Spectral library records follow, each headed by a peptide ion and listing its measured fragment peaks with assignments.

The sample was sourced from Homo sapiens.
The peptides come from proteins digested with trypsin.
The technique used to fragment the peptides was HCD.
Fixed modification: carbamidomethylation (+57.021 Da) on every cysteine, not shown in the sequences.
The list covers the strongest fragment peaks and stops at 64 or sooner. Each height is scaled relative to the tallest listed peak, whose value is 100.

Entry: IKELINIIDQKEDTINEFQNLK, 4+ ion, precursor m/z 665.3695
101.07 15 imm. Q
102.06 16 imm. E
110.07 14
120.08 54 imm. F
129.10 72 y1-H2O
130.09 11 y1-NH3
136.08 20
147.11 19 y1
159.09 31
170.06 13
187.15 16 internal TI-CO
197.13 25 internal TI-H2O
200.14 14 internal IN-CO
215.14 31 internal TI
226.08 12
228.14 16 internal IN
234.13 11
242.19 13 b2
244.09 20 internal DQ
289.14 19
306.16 24
346.18 15
356.23 11 b6^2+
371.23 12 b3
374.24 21 y3
484.31 17 b4
485.27 12
502.30 26 y4
531.33 23
548.27 16
597.40 21 b5
644.42 23
649.37 63 y5
657.85 19
658.64 14
658.97 14
660.99 31
694.42 19 b6-NH3
711.44 50 b6
757.40 13
765.47 14
778.42 44 y6
799.91 13
807.51 12 b7-NH3
818.46 13 b14-H2O^2+
818.97 17
821.90 15
824.53 42 b7
827.46 28 b14^2+
830.39 22
852.91 14 y14-NH3^2+
853.42 12
861.42 24 y14^2+
872.49 45
875.43 18 y7-NH3
892.46 100 y7
892.94 29
909.46 13 y15-NH3^2+
918.47 14
937.62 12 b8
949.49 14
1035.52 23
1086.04 16
1314.69 15
Probability: 99%

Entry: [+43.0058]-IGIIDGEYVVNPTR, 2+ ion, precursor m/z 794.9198
120.08 18
129.10 23 a1
130.07 4
143.12 6 internal GI-CO
147.11 4
157.10 23 b1
158.06 8
159.09 12
163.09 7
171.11 6 internal GI
185.13 7
191.08 6
201.12 7
214.12 32 b2
226.12 14
227.10 4
244.13 3
256.17 33
274.12 6
284.09 4
284.20 8 internal GII
299.21 24 a3
305.12 10
327.17 11
327.20 100 b3
359.12 8
372.22 16
373.22 20 y3
386.17 6
413.13 19
440.29 13 b4
487.26 23 y4
515.21 9
544.17 8
571.30 12
574.31 3
586.33 13 y5
633.82 10
634.32 12
642.33 16
685.40 10 y6
711.43 12
741.38 6 b7
745.89 8
810.49 9
832.45 3
833.39 13
848.46 18 y7
919.52 8
946.49 11
960.51 7
1017.54 11
1024.59 8
1034.52 19 y9
1077.52 6
1145.61 6
1146.62 24
1147.62 34
1149.55 39 y10
1150.54 15
1151.65 13
1171.63 6
1217.64 7
1262.64 39 y11
Probability: 99%

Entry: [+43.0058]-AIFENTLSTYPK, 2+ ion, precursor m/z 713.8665
105.62 5
115.05 7 b1
120.08 46 imm. F
129.10 6 y1-H2O
129.30 5
131.05 5
147.11 9 y1
157.10 6
157.13 6
167.69 5
173.81 5
182.06 6
185.13 8
200.14 24 a2
212.15 12
215.14 5 internal TL
217.28 5
221.20 6
228.13 100 b2
233.16 9 internal IF-CO
241.89 5
244.17 64 y2
249.12 11 internal FE-CO
249.57 6
259.56 5
261.16 9 internal IF
277.12 21 internal FE
286.10 6
287.10 22
292.35 5
293.44 6
299.17 8
315.13 6
375.20 26 b3
387.66 6
407.23 11 y3
454.27 8
460.58 5
518.87 6
561.32 35
591.29 8 y10-H2O^2+
595.31 25 y5
634.85 31
695.42 8
708.39 21 y6
809.44 12 y7
814.40 8 b7-H2O
821.35 7
923.48 58 y8
1035.50 6 y9-NH3
1052.52 70 y9
1121.62 25
1161.78 6
1199.60 63 y10
1419.13 7
Probability: 99%